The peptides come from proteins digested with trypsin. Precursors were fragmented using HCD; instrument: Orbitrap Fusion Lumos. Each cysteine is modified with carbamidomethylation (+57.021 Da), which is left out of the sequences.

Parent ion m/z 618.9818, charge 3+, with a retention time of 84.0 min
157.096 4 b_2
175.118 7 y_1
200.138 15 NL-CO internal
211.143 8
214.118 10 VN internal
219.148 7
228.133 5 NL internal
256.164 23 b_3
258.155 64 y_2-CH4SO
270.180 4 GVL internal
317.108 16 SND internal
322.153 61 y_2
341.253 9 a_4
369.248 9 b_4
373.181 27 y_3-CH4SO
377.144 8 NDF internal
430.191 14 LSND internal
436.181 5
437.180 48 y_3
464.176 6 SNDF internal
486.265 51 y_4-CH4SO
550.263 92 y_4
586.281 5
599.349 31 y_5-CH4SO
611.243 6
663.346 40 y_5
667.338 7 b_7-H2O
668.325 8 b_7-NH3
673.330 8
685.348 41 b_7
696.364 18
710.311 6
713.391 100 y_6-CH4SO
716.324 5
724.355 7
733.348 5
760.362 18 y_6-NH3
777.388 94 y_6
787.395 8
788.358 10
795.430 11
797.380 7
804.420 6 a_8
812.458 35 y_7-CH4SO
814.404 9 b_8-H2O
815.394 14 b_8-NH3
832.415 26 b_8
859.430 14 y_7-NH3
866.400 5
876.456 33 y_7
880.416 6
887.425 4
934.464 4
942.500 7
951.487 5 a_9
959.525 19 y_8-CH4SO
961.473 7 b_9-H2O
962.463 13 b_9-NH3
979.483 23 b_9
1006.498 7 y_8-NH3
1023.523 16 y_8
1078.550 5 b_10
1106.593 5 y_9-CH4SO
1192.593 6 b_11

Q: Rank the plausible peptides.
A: {"VGVLSNDFFVNLLDM[+15.9949]R": 0.99}